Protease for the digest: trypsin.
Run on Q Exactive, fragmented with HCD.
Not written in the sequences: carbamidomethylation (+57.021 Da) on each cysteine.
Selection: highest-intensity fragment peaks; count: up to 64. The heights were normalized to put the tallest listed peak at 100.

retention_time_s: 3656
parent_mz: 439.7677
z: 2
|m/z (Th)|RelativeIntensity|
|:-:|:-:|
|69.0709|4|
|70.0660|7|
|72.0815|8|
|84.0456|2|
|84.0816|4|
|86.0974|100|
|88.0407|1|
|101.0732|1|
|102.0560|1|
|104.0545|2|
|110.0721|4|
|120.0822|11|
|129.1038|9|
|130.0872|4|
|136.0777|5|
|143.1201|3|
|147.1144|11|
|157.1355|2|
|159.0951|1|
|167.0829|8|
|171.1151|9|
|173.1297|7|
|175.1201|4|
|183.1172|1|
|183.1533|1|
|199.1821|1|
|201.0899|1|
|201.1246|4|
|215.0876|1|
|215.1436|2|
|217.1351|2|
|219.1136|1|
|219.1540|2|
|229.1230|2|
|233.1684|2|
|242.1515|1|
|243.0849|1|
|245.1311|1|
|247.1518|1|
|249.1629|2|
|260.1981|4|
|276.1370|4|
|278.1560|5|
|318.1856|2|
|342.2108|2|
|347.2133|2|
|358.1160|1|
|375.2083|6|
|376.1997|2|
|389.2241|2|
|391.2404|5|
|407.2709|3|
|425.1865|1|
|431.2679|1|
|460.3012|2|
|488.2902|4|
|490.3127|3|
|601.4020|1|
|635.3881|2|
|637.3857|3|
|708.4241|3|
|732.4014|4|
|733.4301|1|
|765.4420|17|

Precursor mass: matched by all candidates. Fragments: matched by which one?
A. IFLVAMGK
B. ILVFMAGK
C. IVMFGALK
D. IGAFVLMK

It's D: IGAFVLMK. Match counts for b and y ions: 3 for A, 3 for B, 4 for C and 11 for D.

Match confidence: 99%
Peak assignments:
86.0974 → Imm-L/I
765.4420 → y7
147.1144 → y1
120.0822 → Imm-F
171.1151 → b2
129.1038 → y1-H2O
72.0815 → Imm-V
375.2083 → int GAFV
391.2404 → y3
278.1560 → y2
84.0816 → Imm-K-NH3
130.0872 → y1-NH3
488.2902 → b5
276.1370 → int GAF
708.4241 → y6
490.3127 → y4
637.3857 → y5
143.1201 → a2
318.1856 → int AFV
104.0545 → Imm-M
389.2241 → b4
242.1515 → b3
431.2679 → int AFVL
219.1136 → int AF